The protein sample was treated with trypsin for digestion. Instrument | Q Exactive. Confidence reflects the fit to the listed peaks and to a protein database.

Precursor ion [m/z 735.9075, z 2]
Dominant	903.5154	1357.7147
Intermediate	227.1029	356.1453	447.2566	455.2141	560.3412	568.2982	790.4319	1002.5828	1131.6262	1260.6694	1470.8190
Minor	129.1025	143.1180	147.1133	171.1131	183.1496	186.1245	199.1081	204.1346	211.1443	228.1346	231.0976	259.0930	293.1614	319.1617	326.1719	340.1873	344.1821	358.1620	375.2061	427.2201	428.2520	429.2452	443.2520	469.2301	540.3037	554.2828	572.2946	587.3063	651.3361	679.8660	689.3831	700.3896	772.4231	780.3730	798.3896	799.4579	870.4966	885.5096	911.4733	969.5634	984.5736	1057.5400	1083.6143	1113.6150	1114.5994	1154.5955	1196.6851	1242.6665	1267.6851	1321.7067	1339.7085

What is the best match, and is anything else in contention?
IPEEVLTEIKDGK
Confidence in the match: confident, 99%
Not ruled out: -

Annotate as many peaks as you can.
mz,ion
129.1025,y1-H2O
147.1133,y1
183.1496,a2
186.1245,y2-H2O
199.1081,internal-PE-CO
204.1346,y2
211.1443,b2
227.1029,internal-PE
231.0976,internal-TE
259.0930,internal-EE
319.1617,y3
326.1719,internal-LTE-H2O
340.1873,b3
344.1821,internal-LTE
356.1453,internal-PEE
358.1620,internal-EEV
429.2452,y4-H2O
443.2520,y8-H2O 2+
447.2566,y4
455.2141,internal-PEEV
469.2301,b4
540.3037,a5
560.3412,y5
568.2982,b5
689.3831,y6
772.4231,y7-H2O
790.4319,y7
885.5096,y8-H2O
903.5154,y8
911.4733,b8
984.5736,y9-H2O
1002.5828,y9
1113.6150,y10-H2O
1114.5994,y10-NH3
1131.6262,y10
1242.6665,y11-H2O
1260.6694,y11
1267.6851,b11
1339.7085,y12-H2O
1357.7147,y12

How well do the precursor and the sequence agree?
The error is +1.8 ppm relative to the theoretical m/z of 735.9061.

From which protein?
Transcription termination/antitermination protein NusG (nusG, A0A0B7GX15, Treponema phagedenis), residues 41 to 53.